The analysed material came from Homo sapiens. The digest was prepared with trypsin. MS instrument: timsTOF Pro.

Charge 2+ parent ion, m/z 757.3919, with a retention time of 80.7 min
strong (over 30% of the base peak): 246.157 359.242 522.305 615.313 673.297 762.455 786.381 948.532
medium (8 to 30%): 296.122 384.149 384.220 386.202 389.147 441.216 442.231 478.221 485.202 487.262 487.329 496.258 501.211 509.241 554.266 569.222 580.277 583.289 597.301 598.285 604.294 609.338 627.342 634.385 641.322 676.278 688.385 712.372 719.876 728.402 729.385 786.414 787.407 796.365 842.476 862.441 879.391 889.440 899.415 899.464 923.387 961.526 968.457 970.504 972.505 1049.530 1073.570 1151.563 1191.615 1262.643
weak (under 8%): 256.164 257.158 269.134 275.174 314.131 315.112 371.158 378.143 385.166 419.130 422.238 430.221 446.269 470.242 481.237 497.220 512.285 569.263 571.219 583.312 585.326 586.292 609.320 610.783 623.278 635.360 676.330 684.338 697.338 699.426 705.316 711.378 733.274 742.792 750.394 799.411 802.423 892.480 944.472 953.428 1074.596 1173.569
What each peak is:
- 246.157: y2 +AR
- 359.242: y3 +I
- 522.305: y4 +Y
- 673.297: y5 +C[+47.9847]
- 786.381: y6 +L
- 899.464: y7 +I
- 970.504: y8 +A
- 586.292: y10^2+ +SN
- 615.313: b6
- 728.402: b7 +I
- 641.322: y11-18^2+
- 597.301: b6-18
- 598.285: b6-17
- 711.378: b7-17
- 386.202: internal SNAI
Interpretation: ITQSNAILC[+47.9847]YIAR (probable)
Modifications: trioxidation on C9
Monoisotopic mass: 1512.7606 Da
Intensity explained: 41%
Backbone bonds with an ion: 8 of 12
Precursor neutral mass: 1512.769 Da